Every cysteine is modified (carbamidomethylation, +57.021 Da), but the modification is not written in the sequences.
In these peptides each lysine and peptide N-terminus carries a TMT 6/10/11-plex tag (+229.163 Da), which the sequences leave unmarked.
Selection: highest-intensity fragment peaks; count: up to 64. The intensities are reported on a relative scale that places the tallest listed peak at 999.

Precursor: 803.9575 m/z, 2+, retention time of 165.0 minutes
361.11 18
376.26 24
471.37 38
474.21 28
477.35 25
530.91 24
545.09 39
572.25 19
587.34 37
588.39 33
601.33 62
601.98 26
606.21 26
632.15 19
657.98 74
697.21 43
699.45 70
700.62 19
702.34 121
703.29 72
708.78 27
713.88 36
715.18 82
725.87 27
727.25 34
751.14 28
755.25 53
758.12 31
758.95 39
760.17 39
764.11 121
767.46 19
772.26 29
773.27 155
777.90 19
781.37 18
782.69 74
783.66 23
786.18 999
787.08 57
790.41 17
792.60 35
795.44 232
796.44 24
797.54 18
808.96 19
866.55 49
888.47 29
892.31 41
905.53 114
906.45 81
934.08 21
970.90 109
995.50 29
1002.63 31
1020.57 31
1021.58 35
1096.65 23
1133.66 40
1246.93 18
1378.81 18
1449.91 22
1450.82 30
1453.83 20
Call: MLLDGEIETK [99%]
Molecular formula: C65[13C]8H125N13[15N]2O22S
Monoisotopic mass: 1605.9053 Da
Precursor error: -3.0 ppm
Cleavages seen: 6 of 9
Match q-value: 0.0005
Residues the ladder does not order: M1-L2, G5-I7
Fragment matches: {"y1": 376.26, "b2": 474.21, "y2": 477.35, "b3": 587.34, "y3": 606.21, "b4": 702.34, "b4 13C": 703.29, "y6": 905.53, "y6 13C": 906.45, "y7": 1020.57, "y8": 1133.66}

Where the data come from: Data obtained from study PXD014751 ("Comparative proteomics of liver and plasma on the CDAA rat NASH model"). Sample organism: Rattus norvegicus. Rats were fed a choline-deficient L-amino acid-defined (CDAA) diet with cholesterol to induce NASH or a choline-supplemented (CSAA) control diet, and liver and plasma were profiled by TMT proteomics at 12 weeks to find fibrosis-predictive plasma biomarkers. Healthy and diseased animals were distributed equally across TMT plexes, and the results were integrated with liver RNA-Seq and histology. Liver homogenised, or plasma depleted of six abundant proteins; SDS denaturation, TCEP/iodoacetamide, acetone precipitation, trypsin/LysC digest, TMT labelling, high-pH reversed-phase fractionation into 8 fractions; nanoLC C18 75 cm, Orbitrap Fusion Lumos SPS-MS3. Sample details: strain: Han Wistar (RjHan:WI); time: 12 weeks on diet; diet: CDAA and CSAA animals mixed in one TMT plex. Digestion protease: trypsin. These are CID spectra acquired on Orbitrap Fusion Lumos. The fragment scans are low resolution (about ±0.5 m/z).